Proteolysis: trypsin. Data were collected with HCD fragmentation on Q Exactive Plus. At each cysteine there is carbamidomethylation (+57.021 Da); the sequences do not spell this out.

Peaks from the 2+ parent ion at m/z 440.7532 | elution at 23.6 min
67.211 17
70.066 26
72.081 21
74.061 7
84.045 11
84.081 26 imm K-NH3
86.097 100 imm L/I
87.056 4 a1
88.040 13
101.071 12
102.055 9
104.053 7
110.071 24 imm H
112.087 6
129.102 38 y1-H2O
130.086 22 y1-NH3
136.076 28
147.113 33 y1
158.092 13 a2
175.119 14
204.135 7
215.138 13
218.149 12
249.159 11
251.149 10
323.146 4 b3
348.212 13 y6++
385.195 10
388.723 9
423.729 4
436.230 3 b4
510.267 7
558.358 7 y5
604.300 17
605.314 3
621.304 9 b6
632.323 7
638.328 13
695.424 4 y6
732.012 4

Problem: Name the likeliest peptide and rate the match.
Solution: NAHLNALK
Probability correct: 0.99
Not ruled out: -

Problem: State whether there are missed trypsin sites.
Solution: None were missed.

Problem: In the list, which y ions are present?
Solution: y1, y5 and y6.

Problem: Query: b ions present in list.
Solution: b3, b4 and b6.